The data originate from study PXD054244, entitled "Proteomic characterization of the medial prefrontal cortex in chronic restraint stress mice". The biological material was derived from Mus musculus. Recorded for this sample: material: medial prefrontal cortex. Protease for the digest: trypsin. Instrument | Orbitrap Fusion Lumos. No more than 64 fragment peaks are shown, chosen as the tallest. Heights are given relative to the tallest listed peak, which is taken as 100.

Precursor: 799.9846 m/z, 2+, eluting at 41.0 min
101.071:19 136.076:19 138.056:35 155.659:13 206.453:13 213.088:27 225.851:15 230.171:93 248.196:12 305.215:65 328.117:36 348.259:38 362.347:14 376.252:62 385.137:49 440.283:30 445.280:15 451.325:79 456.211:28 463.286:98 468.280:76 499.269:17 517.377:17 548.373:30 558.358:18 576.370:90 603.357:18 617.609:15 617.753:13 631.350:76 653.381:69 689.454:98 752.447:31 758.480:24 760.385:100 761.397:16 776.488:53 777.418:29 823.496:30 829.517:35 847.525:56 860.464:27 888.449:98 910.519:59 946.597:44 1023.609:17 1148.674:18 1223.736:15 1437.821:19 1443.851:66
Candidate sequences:
  (tmtpro)-ASLISAVSDK(tmtpro) - secure
Molecular formula: C58[13C]14H125N13[15N]4O22
Calculated mass: 1597.9536 Da
Error: +0.6 ppm
Explained intensity: 51%
Backbone bonds with an ion: 8 of 9
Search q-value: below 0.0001
Source protein: Tumor susceptibility gene 101 protein (Tsg101, Q61187)
Taxon: Mus musculus
Measured neutral mass: 1597.955 Da
Fragment ions: [(305.22, "intact tag"), (348.26, "a1"), (376.25, "b1"), (445.28, "b2-H2O"), (451.33, "y1"), (463.29, "b2"), (548.37, "a3"), (558.36, "b3-H2O"), (576.37, "b3"), (603.36, "y9-H2O^2"), (653.38, "y3"), (689.45, "b4"), (752.45, "y4"), (758.48, "b5-H2O"), (776.49, "b5"), (823.50, "y5"), (829.52, "b6-H2O"), (847.53, "b6"), (910.52, "y6"), (946.60, "b7"), (1023.61, "y7"), (1223.74, "y9")]